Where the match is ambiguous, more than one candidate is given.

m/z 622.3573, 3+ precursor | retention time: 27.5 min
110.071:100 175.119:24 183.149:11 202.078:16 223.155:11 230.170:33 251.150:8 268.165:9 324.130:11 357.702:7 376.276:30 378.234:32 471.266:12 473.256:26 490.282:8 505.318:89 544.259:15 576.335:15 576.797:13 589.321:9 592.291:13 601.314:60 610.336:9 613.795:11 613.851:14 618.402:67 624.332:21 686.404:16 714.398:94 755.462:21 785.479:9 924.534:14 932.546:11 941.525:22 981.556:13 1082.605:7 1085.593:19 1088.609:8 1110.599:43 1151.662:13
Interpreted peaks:
y1 +K(tmt): 376.28
y2 +E: 505.32
y3 +I: 618.40
y4 +H: 755.46
y4++: 378.23
y6 +GE: 941.53
y6++: 471.27
y8 +PI: 1151.66
y8++: 576.34
b2 +(tmt)-QD: 473.26
b3 +Q: 601.31
b4 +L: 714.40
b6 +PI: 924.53
b7 +G: 981.56
b8 +E: 1110.60
b9++ +H: 624.33
a4: 686.40
a8: 1082.61
internal HI-CO: 223.16
internal HI: 251.15
internal PIG: 268.17
internal GEH: 324.13
H immonium: 110.07
cleaved tag: 230.17
Call: (tmt)-QDQLPIGEHIEK(tmt)
Chance of being right: 99%
Formula: C77[13C]8H139N19[15N]2O25; Monoisotopic mass: 1864.0460 Da; Precursor error: +2.2 ppm; Bonds covered: 9 of 11; Neutral mass: 1864.050 Da; Stretches of unproven order: Q1-D2, P5-I6

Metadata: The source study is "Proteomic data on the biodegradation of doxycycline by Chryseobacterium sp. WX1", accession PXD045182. The sample derives from Chryseobacterium sp. P567. The sample: strain: WX1; material: cells; time: 24 h; medium: doxycycline degradation medium. Proteolysis: trypsin. Fragmentation: HCD; instrument: Orbitrap Exploris 480.